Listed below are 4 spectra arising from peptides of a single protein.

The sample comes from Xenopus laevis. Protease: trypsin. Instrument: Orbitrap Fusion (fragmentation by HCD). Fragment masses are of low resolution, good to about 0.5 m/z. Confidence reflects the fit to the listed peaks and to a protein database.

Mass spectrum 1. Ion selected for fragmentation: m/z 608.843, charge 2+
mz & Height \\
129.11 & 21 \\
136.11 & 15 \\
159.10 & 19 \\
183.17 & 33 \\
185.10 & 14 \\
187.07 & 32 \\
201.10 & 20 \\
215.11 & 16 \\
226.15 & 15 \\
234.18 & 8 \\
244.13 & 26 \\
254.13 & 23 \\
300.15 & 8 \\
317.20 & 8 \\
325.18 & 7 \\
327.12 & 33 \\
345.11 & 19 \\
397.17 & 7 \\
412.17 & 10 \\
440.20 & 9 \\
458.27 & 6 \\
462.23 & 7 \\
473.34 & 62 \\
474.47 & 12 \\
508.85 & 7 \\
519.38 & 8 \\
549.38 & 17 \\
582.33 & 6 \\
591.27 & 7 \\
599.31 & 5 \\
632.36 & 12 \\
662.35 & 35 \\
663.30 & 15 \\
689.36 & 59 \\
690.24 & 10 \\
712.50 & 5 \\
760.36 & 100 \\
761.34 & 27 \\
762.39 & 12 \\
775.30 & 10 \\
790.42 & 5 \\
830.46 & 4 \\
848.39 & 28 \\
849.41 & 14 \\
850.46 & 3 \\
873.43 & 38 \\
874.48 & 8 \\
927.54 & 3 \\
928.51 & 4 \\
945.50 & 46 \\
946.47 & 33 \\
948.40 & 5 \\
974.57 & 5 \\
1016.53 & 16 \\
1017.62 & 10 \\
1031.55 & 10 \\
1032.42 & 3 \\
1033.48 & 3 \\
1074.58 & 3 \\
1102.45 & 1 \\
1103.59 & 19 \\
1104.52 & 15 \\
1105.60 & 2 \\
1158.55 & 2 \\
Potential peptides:
* ISAPSVLSDLSK (0.99)
Explained peaks: y2 (234.18) | y4 (462.23) | y5 (549.38) | y6 (662.35) | y8 (848.39) | y9 (945.50) | y9++ (473.34) | y10 (1016.53) | y10++ (508.85) | y11 (1103.59) | b2 (201.10) | y1-H2O (129.11) | y8-H2O (830.46) | y9-H2O (927.54) | y9-NH3 (928.51) | b2-H2O (183.17) | b3-H2O (254.13) | a3 (244.13) | y6 iso1 (663.30) | y8 iso1 (849.41) | y9 iso1 (946.47) | y10 iso1 (1017.62) | y11 iso1 (1104.52)

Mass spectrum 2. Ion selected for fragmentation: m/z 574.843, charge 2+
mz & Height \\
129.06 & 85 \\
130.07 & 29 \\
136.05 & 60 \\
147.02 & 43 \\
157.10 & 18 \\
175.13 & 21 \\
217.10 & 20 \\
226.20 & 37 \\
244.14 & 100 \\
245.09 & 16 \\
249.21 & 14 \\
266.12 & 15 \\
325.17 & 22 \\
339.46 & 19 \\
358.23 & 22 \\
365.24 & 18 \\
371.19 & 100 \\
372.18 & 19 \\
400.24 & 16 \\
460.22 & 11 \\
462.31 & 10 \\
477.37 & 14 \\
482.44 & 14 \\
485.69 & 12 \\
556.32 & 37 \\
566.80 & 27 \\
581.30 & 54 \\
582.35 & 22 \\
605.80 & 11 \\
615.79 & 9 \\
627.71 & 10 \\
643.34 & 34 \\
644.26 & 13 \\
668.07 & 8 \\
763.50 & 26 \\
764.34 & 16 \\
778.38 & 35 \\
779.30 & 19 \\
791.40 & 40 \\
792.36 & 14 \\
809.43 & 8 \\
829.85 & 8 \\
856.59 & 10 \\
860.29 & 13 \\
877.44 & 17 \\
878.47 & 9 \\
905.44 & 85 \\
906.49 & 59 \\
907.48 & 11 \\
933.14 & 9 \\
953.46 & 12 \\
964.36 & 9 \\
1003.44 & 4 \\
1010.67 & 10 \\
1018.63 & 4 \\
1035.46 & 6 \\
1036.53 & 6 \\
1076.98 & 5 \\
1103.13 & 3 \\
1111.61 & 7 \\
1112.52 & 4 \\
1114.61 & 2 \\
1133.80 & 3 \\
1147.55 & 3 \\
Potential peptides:
* RVDPLPLNPK (0.99)
Explained peaks: y1 (147.02) | y2 (244.14) | y3 (358.23) | y7 (778.38) | b3 (371.19) | b5 (581.30) | b7 (791.40) | b8 (905.44) | y2-H2O (226.20) | a1 (129.06) | a8 (877.44) | b3 iso1 (372.18) | b5 iso1 (582.35) | y7 iso1 (779.30) | b7 iso1 (792.36) | b8 iso1 (906.49)

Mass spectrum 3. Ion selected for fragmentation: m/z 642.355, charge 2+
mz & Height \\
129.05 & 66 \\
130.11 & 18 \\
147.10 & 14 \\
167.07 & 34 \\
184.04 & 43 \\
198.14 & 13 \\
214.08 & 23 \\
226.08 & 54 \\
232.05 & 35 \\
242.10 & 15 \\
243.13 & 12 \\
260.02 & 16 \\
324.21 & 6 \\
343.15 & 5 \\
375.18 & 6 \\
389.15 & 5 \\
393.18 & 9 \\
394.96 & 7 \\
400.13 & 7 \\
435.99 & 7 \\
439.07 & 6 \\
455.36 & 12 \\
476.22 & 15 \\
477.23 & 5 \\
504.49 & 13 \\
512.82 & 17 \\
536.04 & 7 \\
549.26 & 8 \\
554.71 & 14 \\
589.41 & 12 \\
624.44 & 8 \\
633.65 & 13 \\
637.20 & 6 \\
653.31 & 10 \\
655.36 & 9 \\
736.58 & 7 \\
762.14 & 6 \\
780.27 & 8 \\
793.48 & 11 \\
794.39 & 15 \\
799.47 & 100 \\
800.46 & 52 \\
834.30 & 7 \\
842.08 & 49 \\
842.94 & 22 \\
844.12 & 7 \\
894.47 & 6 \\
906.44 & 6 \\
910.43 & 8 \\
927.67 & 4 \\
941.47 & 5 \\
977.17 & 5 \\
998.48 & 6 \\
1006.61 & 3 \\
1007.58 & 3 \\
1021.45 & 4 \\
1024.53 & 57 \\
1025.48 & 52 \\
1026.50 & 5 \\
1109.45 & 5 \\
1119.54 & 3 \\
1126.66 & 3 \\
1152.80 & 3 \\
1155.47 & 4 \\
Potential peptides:
* QMPQPLLSLEK (0.98)
Explained peaks: y1 (147.10) | y3 (389.15) | y4 (476.22) | y5 (589.41) | y7 (799.47) | y7++ (400.13) | y9 (1024.53) | y9++ (512.82) | y10 (1155.47) | b2 (260.02) | y1-H2O (129.05) | y8-NH3 (910.43) | y8-H2O++ (455.36) | y9-H2O (1006.61) | y9-NH3 (1007.58) | b2-H2O (242.10) | b10-H2O (1119.54) | a2 (232.05) | prec-H2O++ (633.65) | y4 iso1 (477.23) | y7 iso1 (800.46)

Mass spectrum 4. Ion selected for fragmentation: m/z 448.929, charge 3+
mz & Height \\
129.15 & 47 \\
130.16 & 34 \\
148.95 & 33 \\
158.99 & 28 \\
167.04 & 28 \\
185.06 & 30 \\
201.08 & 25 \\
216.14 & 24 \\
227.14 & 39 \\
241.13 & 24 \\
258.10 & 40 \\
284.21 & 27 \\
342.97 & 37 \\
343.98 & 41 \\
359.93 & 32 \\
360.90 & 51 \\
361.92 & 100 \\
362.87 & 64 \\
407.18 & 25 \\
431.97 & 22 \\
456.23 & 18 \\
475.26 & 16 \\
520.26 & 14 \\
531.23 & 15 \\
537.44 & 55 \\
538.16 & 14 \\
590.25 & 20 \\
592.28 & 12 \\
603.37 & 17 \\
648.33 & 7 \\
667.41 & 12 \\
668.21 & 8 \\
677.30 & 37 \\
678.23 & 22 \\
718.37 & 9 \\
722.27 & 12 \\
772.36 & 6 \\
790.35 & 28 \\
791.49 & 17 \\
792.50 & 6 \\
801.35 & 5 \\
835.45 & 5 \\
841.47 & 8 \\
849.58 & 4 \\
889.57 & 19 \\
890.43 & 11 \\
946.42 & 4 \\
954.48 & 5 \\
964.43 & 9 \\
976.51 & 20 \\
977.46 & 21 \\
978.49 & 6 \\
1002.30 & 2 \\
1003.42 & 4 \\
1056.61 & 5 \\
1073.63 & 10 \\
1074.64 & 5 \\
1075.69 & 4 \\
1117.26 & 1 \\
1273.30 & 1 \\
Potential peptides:
* ISAPSVLSDLSKK (0.99)
Explained peaks: y3 (361.92) | y4 (475.26) | y5 (590.25) | y6 (677.30) | y7 (790.35) | y8 (889.57) | y9 (976.51) | y10 (1073.63) | y10++ (537.44) | b2 (201.08) | b4++ (185.06) | b5 (456.23) | y1-H2O (129.15) | y7-H2O (772.36) | y10-NH3 (1056.61) | y2-NH3 or y7-H2O+++ (258.10) | y7 iso1 (791.49) | y8 iso1 (890.43) | y10 iso1 (1074.64)

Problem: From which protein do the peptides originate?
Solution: protein PRRC2C isoform X1 (prrc2c.L, A0A8J0UXG1).